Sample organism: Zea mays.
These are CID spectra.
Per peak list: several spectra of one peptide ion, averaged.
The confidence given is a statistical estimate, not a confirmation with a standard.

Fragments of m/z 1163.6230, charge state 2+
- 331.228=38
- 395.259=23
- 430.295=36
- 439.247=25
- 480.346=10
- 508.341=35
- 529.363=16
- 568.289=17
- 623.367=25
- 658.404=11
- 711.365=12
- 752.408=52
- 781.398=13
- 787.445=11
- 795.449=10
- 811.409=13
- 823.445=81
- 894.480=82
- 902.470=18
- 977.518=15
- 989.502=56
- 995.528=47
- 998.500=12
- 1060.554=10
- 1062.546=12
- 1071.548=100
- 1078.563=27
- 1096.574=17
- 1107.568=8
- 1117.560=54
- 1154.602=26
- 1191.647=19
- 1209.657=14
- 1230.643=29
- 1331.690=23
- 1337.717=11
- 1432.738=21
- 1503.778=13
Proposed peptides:
* LAPILDEAATTLQSDEEVVIAK: 99%
Calculated mass: 2325.2315 Da | Explained intensity: 93% | Bond coverage: 17 of 21 | Organism: Zea mays
Assignments:
- 331.228=38 y3
- 395.259=23 b4
- 430.295=36 y4
- 439.247=25 int(PILD)
- 480.346=10 a5
- 508.341=35 b5
- 529.363=16 y5
- 568.289=17 int(PILDE)
- 623.367=25 b6
- 658.404=11 y6
- 711.365=12 none
- 752.408=52 b7
- 781.398=13 none
- 787.445=11 y7
- 795.449=10 a8
- 811.409=13 none
- 823.445=81 b8
- 894.480=82 b9
- 902.470=18 y8
- 977.518=15 b10-H2O
- 989.502=56 y9
- 995.528=47 b10
- 998.500=12 none
- 1060.554=10 none
- 1062.546=12 y20-H2O++
- 1071.548=100 y20++
- 1078.563=27 b11-H2O
- 1096.574=17 b11
- 1107.568=8 none
- 1117.560=54 y10
- 1154.602=26 precursor-H2O++
- 1191.647=19 b12-H2O
- 1209.657=14 b12
- 1230.643=29 y11
- 1331.690=23 y12
- 1337.717=11 b13
- 1432.738=21 y13
- 1503.778=13 y14